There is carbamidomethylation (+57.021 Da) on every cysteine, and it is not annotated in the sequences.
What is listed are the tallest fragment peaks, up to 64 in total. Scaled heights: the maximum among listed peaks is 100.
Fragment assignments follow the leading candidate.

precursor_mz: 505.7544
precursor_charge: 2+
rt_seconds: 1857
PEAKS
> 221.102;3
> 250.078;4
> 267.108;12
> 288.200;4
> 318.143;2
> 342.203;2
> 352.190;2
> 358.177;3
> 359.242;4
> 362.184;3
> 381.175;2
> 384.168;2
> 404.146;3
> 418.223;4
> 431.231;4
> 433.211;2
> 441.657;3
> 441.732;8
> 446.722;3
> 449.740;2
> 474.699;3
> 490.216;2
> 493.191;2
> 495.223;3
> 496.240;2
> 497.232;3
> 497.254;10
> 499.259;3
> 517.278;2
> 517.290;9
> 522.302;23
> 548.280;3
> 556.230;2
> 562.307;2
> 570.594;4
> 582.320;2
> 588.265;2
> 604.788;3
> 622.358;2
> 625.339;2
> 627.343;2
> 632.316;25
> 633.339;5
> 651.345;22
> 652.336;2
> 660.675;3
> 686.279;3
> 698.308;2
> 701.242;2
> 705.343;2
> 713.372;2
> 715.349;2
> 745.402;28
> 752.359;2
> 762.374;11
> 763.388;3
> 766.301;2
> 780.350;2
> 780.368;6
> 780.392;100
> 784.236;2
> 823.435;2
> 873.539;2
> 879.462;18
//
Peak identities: 780.392 = y6, 522.302 = y4, 651.345 = y5, 879.462 = y7, 762.374 = y6-H2O, 633.339 = y5-H2O, 288.200 = y2, 359.242 = y3, 431.231 = y7-H2O++, 497.232 = prec-NH3++, 493.191 = int EEYA
Proposed peptides:
1. MVEEYALR (0.99)
Modifications: none
Elemental formula: C44H71N11O14S
Precursor mass error: +3.9 ppm
Matched intensity: 48%
Bonds covered: 6 of 7
From protein: glycogen phosphorylase (NEF87_001504, A0ABY6HNY2)
Location: 546-553
Observed mass: 1009.494 Da
Order not shown by the fragments: L7-R8

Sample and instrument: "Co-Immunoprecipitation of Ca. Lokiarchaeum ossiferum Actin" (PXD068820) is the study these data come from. Sample: Candidatus Lokiarchaeum ossiferum. Sample conditions: material: formaldehyde-crosslinked cell lysate; treatment: IgG beads (control); extract: immunoprecipitation, on-bead digest. The peptides come from proteins digested with trypsin. Instrument for these spectra: timsTOF HT.